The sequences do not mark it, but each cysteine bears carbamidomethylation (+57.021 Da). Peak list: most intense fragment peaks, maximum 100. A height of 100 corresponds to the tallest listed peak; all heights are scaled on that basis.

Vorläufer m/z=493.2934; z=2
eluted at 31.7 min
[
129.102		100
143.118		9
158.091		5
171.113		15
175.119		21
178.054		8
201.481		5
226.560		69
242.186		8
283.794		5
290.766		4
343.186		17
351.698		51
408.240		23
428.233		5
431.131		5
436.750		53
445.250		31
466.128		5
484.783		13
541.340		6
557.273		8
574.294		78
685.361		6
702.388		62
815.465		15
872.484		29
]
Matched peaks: 175.12 (y1 +R) | 445.25 (y4 +NGV) | 574.29 (y5 +E) | 702.39 (y6 +K) | 351.70 (y6^2+) | 815.47 (y7 +L) | 408.24 (y7^2+) | 436.75 (y8^2+ +G) | 171.11 (b2 +LG) | 158.09 (y1-NH3) | 557.27 (y5-NH3) | 685.36 (y6-NH3) | 343.19 (y6-NH3^2+) | 143.12 (a2) | 484.78 (p-NH3^2+) | 242.19 (int. LK)
Peptide call: LGLKENGVR
Reliability: confident
Runners-up: n/a
Share of listed intensity explained: 63%
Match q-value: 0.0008
Neutral mass: 984.572 Da

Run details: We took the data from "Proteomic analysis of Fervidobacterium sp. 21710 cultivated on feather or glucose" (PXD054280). Sample conditions: organism: Fervidobacterium sp; strain: DSM 21710; genome: CP126500. Digestion enzyme: trypsin. The instrument was Orbitrap Exploris 480.